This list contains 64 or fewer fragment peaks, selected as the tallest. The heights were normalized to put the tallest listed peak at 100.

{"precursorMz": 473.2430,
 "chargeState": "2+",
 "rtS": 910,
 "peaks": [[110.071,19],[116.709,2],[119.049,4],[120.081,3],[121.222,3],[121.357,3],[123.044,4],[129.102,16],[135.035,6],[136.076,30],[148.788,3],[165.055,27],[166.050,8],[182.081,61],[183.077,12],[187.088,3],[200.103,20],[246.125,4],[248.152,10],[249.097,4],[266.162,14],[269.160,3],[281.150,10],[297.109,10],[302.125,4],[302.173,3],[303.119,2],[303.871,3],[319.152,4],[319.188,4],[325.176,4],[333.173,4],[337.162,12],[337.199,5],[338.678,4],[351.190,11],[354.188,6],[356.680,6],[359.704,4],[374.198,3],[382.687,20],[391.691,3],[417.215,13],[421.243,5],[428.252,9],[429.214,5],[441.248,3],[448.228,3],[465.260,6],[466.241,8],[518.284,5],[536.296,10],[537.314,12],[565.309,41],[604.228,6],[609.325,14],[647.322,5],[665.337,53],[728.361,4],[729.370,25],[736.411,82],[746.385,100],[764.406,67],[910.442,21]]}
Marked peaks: 110.071 immonium H, 136.076 immonium Y, 182.081 y1, 183.077 b2-NH3, 200.103 b2, 266.162 int. HK, 281.150 y2, 319.152 b3-H2O, 333.173 b6++, 337.162 b3, 337.199 int. HKA, 374.198 b7-NH3++, 428.252 int. KAEV, 429.214 y7-NH3++, 448.228 b4-NH3, 465.260 b4, 466.241 int. HKAE, 518.284 b5-H2O, 536.296 b5, 609.325 y5, 647.322 b6-H2O, 665.337 b6, 736.411 a7, 746.385 y6, 764.406 b7
Peptide call: AQHKAEVY
Confidence: high, 99%
Precursor error: -0.1 ppm
Matched intensity: 64%
Bonds covered: 6 of 7
From protein: C-1-tetrahydrofolate synthase, cytoplasmic (MTHFD1, P11586)
Position in protein: 845-852
Organism: Homo sapiens
Residues whose order the peaks leave open: A1-Q2

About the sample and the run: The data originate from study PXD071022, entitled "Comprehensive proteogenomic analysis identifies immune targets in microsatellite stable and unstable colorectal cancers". The sample analysed here came from Homo sapiens. Digestion protocol: none (no protease). Data acquired on Orbitrap Ascend.